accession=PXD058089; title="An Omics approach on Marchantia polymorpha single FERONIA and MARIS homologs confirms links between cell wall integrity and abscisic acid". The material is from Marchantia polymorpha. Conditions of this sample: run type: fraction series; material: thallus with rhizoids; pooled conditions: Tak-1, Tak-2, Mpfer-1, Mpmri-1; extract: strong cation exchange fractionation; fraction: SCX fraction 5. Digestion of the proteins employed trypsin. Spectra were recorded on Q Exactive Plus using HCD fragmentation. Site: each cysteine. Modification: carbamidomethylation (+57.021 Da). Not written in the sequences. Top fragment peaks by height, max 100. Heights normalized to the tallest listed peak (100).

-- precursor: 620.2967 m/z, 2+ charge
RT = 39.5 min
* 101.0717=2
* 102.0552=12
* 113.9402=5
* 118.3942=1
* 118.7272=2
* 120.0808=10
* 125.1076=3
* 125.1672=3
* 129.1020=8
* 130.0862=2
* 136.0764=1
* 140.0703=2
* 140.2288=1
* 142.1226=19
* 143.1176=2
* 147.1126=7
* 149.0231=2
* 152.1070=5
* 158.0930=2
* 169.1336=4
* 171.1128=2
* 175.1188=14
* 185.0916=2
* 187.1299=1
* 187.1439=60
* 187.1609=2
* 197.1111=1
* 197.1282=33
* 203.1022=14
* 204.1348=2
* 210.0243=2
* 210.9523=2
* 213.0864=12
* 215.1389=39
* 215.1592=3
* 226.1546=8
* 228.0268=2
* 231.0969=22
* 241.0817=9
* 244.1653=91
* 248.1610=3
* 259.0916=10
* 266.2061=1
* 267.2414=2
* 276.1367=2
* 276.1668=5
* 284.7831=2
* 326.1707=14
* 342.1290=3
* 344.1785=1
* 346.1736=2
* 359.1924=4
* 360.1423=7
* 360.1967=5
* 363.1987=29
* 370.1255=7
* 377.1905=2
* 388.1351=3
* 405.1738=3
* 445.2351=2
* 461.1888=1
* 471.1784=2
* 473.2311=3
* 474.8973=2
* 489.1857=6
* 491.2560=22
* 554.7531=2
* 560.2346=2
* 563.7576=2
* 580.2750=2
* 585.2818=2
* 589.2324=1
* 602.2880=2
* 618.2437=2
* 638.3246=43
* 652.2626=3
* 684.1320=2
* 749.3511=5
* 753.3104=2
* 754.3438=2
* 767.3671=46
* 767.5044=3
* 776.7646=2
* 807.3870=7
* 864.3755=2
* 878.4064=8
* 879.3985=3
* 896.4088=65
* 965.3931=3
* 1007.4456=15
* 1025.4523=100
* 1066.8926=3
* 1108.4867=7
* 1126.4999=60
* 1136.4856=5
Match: ITEEEFQSTR
Estimated probability: 0.99
Mods: none | Formula: C52H82N14O21 | Calculated mass: 1238.5779 Da | Precursor mass error: +0.8 ppm | Matched intensity: 73% | Measured neutral mass: 1238.579 Da
Assignments:
| m/z | ion |
|---|---|
| 101.0717 | Imm-Q |
| 102.0552 | Imm-E |
| 120.0808 | Imm-F |
| 158.0930 | y1-NH3 |
| 175.1188 | y1 |
| 187.1439 | a2 |
| 197.1282 | b2-H2O |
| 203.1022 | internal-TE-CO |
| 213.0864 | internal-TE-H2O |
| 215.1389 | b2 |
| 231.0969 | internal-TE |
| 241.0817 | internal-EE-H2O |
| 259.0916 | internal-EE |
| 276.1668 | y2 |
| 326.1707 | b3-H2O |
| 342.1290 | internal-TEE-H2O |
| 344.1785 | b3 |
| 346.1736 | y3-NH3 |
| 360.1423 | internal-TEE |
| 363.1987 | y3 |
| 370.1255 | internal-EEE-H2O |
| 388.1351 | internal-EEE |
| 405.1738 | internal-EFQ |
| 489.1857 | internal-TEEE |
| 491.2560 | y4 |
| 554.7531 | y9-H2O^2+ |
| 563.7576 | y9^2+ |
| 638.3246 | y5 |
| 749.3511 | y6-H2O |
| 767.3671 | y6 |
| 878.4064 | y7-H2O |
| 896.4088 | y7 |
| 1007.4456 | y8-H2O |
| 1025.4523 | y8 |
| 1108.4867 | y9-H2O |
| 1126.4999 | y9 |